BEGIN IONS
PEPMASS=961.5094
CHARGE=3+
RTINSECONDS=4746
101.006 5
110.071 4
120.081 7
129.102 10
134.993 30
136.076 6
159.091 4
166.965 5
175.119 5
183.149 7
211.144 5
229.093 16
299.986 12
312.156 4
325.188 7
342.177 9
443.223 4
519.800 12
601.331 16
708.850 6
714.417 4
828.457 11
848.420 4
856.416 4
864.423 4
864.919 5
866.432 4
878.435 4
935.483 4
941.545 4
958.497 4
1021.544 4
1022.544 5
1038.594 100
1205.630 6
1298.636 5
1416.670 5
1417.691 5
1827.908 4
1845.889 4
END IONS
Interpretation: NNLTFLYLDHNALESVPLNLPESLR, 0.90
Modifications: none
Chemical formula: C130H204N34O40
Theoretical neutral mass: 2881.4974 Da
Precursor mass error: +3.1 ppm
Order not fixed by the main ion series: F5-A12, L13-V16, P21-L24
What each peak is:
- imm. H, 110.07
- imm. F, 120.08
- imm. Y, 136.08
- y1, 175.12
- internal-PL-CO, 183.15
- internal-PL, 211.14
- b2, 229.09
- internal-PLN, 325.19
- b3, 342.18
- b4, 443.22
- y9²⁺, 519.80
- y5, 601.33
- b12²⁺, 708.85
- y6, 714.42
- y7, 828.46
- b15-H2O²⁺, 864.42
- b15-NH3²⁺, 864.92
- y8, 941.55
- y9, 1038.59

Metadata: The sample was prepared from Homo sapiens. The sample: run type: fraction series; material: ureter tissue; clinical group: healthy; extract: whole tissue protein extract, OFFGel isoelectric focusing prefractionation, tryptic digest; method: Q Exactive, 120 min reversed-phase gradient, DDA; fraction: OFFGel fraction 3. Fragmentation was done with HCD.